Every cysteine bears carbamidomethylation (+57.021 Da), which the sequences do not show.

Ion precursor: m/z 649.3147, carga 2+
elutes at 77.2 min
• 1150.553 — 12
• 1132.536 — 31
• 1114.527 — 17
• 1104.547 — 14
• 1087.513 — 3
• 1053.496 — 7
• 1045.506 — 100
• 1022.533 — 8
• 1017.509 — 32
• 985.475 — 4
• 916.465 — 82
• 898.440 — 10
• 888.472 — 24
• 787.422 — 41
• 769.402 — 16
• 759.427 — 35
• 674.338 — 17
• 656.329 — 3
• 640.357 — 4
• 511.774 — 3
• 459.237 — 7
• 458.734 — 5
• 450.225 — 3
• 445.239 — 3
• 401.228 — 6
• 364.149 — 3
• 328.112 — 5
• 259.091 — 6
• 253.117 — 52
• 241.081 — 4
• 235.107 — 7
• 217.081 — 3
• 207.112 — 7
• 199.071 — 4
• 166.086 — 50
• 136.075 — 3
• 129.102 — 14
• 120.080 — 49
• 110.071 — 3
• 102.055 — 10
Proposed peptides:
- FPRWSIEESF (very strong)
Molecular formula: C62H84N14O17 | Monoisotopic mass: 1296.6139 Da | Error: +0.7 ppm | Explained intensity: 90% | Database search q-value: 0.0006 | Neutral mass: 1296.615 Da | Order not fixed by the main ion series: W4-S5
Explained peaks: [(102.055, "imm(E)"), (120.080, "imm(F)"), (166.086, "y1"), (199.071, "internal ES-H2O"), (217.081, "internal ES"), (235.107, "y2-H2O"), (241.081, "internal EE-H2O"), (253.117, "y2"), (259.091, "internal EE"), (364.149, "y3-H2O"), (401.228, "b3"), (450.225, "b7-NH3²⁺"), (458.734, "b7²⁺"), (640.357, "internal PRWSI"), (656.329, "b5-H2O"), (674.338, "b5"), (759.427, "a6"), (769.402, "internal PRWSIE"), (787.422, "b6"), (888.472, "a7"), (916.465, "b7"), (1017.509, "a8"), (1045.506, "b8"), (1053.496, "y8"), (1104.547, "a9"), (1114.527, "b9-H2O"), (1132.536, "b9"), (1150.553, "y9")]

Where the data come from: Recorded for this sample: organism: Homo sapiens infected with Mycobacterium bovis BCG; strain: THP-1; material: macrophage-like cells (PMA-differentiated); treatment: infection with BCG-GFP; extract: HLA class I-bound peptides (W6/32 immunoprecipitation); fraction: pooled even HPLC fractions. The spectra come from peptides that were not subjected to protease digestion. Instrument used: Orbitrap Fusion Lumos.